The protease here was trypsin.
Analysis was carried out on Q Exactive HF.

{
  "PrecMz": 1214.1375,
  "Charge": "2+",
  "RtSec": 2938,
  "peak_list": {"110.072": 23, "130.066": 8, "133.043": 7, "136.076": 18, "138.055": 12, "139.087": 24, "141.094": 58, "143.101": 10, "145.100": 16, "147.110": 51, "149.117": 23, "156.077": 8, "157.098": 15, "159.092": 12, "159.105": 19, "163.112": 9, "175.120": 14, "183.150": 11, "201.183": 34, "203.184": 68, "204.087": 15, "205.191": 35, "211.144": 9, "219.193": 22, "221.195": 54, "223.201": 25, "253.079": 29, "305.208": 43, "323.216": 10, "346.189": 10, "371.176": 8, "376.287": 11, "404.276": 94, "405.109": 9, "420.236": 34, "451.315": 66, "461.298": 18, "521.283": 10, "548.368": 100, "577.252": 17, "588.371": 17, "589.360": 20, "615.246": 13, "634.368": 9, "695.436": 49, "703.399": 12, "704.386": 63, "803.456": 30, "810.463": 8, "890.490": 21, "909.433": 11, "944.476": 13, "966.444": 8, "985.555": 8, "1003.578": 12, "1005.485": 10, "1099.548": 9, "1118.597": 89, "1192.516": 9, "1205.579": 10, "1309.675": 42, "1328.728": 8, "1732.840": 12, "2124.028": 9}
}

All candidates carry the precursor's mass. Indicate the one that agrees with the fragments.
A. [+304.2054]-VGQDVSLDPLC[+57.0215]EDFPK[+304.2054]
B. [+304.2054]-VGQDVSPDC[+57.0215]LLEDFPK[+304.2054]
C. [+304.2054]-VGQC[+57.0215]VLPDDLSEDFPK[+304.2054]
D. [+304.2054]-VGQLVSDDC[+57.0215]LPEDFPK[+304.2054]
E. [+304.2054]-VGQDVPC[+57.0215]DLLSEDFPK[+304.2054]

A.

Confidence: 99%
Explained peaks: 451.315 -> y(1)+, 548.368 -> y(2)+, 695.436 -> y(3)+, 810.463 -> y(4)+, 1099.548 -> y(6)+, 1309.675 -> y(8)+, 404.276 -> b(1)+, 461.298 -> b(2)+, 589.360 -> b(3)+, 704.386 -> b(4)+, 803.456 -> b(5)+, 890.490 -> b(6)+, 1003.578 -> b(7)+, 1118.597 -> b(8)+, 1328.728 -> b(10)+, 1732.840 -> b(13)+, 985.555 -> b(7)-H2O+, 376.287 -> a(1)+, 183.150 -> int(PL-CO), 211.144 -> int(PL), 371.176 -> int(PLC[+57.0215]), 405.109 -> int(C[+57.0215]ED), 615.246 -> int(PLC[+57.0215]ED), 133.043 -> imm(C(cam))